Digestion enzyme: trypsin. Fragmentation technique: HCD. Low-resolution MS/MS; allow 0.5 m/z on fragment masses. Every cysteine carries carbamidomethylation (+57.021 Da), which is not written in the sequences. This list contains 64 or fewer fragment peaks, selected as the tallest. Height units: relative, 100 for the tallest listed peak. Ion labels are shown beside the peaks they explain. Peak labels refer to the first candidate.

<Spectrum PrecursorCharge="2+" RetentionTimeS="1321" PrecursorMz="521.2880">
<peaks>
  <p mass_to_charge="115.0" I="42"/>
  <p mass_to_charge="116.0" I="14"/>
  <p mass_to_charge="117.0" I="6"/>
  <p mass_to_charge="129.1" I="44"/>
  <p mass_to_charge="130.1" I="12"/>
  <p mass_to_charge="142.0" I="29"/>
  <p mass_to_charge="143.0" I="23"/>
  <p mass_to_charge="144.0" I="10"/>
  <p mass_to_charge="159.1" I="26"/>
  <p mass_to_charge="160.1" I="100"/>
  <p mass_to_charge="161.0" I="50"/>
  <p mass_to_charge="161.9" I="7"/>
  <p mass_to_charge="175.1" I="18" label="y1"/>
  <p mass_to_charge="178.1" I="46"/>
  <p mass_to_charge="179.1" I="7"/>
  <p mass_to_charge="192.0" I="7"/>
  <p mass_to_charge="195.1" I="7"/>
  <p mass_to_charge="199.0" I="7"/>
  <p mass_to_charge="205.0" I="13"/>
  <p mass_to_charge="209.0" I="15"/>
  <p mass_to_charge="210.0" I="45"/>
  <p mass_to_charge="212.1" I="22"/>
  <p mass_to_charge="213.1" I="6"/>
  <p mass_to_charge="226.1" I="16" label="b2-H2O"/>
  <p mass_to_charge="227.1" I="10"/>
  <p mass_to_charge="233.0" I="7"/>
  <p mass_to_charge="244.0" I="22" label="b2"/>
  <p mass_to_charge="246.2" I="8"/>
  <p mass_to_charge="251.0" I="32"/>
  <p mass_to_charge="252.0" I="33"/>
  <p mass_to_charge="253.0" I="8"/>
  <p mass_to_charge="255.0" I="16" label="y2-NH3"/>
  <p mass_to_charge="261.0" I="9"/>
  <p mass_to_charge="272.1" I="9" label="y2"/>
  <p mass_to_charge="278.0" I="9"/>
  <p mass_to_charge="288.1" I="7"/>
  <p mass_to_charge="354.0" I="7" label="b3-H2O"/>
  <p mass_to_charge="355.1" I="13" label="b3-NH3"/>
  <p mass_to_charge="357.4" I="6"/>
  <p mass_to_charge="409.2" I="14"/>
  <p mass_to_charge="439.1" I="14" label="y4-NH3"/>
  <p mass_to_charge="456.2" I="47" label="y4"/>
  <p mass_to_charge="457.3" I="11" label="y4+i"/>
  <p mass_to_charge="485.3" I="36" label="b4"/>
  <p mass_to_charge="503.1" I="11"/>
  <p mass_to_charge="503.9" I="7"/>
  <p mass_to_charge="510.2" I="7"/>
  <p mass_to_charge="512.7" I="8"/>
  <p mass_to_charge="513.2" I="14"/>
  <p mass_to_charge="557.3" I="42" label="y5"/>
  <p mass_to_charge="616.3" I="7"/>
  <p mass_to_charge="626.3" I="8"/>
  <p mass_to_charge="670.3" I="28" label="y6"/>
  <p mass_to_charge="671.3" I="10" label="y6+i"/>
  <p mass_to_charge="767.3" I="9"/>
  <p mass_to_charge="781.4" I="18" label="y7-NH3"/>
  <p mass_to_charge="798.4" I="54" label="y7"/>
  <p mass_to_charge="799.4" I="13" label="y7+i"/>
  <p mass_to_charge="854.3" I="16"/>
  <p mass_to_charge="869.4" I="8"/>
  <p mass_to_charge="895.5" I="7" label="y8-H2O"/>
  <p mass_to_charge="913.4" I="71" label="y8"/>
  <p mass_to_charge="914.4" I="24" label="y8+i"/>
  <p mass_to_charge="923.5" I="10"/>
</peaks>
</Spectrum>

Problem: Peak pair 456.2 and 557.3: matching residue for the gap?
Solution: The spacing of 101.1 matches threonine (T), whose residue mass is 101.0.

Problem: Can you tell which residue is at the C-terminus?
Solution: Residue: arginine (R).

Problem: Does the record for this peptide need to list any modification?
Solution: Nope.

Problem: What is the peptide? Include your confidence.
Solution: {"KDQLTPSPR": "high"}